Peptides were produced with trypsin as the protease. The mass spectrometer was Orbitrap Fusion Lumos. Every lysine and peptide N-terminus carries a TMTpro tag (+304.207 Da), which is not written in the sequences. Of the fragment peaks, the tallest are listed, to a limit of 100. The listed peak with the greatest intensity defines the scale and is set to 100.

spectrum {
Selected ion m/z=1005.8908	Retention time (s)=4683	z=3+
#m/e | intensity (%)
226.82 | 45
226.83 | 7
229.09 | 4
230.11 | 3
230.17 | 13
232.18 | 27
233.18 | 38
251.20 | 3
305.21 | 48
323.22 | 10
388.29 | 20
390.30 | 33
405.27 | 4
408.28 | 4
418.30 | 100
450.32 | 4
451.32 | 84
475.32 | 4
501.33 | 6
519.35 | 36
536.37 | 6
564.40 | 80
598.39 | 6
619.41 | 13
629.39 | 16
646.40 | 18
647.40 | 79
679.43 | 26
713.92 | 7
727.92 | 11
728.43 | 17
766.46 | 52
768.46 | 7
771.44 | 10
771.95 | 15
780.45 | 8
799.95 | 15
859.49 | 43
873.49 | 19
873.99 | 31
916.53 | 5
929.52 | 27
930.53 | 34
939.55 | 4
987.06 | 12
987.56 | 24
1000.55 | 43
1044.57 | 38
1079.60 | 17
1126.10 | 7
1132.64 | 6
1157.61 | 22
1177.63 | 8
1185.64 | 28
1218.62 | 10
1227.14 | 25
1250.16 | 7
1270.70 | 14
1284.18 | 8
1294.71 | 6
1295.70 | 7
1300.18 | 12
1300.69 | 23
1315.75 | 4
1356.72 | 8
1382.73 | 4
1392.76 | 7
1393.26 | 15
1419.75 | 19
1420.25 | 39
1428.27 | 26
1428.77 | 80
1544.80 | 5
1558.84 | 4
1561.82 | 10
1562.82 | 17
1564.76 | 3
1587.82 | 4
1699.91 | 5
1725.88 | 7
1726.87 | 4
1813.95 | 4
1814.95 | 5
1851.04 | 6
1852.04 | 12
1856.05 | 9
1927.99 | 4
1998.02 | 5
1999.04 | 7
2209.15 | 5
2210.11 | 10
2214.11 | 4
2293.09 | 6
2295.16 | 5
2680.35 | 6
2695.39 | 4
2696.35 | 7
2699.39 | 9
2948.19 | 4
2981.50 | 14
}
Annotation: NN internal 229.09, TQ internal 230.11, cleaved tag 305.21, a1 390.30, b1 418.30, y1 451.32, b2-H2O 501.33, b2 519.35, y2 564.40, a3 619.41, b3-H2O 629.39, b6 2+ 646.40, b3 647.40, y3 679.43, b7 2+ 727.92, b7 2+ iso1 728.43, y4 766.46, b8 2+ 771.44, b8 2+ iso1 771.95, b9 2+ 799.95, b5 859.49, b10 2+ 873.49, b10 2+ iso1 873.99, y5 929.52, b12 2+ 987.06, b12 2+ iso1 987.56, y7 1157.61, y8 1270.70, y11-NH3 1544.80, y11 1561.82, y11 iso1 1562.82
Proposed peptide: ITQPDKYSGFLNNYSDLK
ID confidence: 0.99
Alternative assignments: none close
Modifications: only the fixed ones
Matched intensity: 51%
Backbone bonds with an ion: 16 of 17
Measured neutral mass: 3014.651 Da